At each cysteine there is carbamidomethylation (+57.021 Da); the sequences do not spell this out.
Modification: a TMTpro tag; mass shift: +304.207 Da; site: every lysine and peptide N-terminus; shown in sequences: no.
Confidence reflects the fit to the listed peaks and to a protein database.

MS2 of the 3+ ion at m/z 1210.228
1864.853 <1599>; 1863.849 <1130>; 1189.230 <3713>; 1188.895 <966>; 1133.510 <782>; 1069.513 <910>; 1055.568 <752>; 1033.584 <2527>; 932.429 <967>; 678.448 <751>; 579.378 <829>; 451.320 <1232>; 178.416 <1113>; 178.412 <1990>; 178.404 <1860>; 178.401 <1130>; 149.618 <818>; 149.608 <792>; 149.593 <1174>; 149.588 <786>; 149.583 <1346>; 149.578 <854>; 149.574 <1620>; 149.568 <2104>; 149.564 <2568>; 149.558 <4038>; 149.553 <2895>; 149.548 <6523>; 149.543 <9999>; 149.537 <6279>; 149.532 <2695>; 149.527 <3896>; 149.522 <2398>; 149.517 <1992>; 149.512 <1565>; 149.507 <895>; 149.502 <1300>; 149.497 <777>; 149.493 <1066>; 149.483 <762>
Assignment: SQM(+15.99)YSTDYDQILPDCYSWPEEVQK, carrying a sodium ion in place of a proton (+21.982 Da) at an undetermined site
Estimated confidence: possible
Competing matches: -
Neutral mass: 3627.662 Da
Explained peaks: parent-CH4SO+++ M+1 1189.230; y12+ M+1 1864.853; y1+ 451.320; y12+ 1863.849; y12++ 932.429; parent-CH4SO+++ 1188.895; b7-CH4SO+ 1069.513; y2+ 579.378; b7+ 1133.510; y6+ 1055.568; y3+ 678.448

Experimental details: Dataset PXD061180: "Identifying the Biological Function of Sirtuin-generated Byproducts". The sample is from Homo sapiens. Sample details: strain: HCT116; material: cell lysate; extract: soluble fraction after 48-58 °C heat gradient; multiplexed treatments: water control, O-acetyl-ADP-ribose, ADP-ribose, nicotinamide, NAD, AMP (1 mM each). Enzymatic digestion was performed using trypsin. The peptide ions were fragmented by HCD; the mass spectrometer was Orbitrap Fusion Lumos.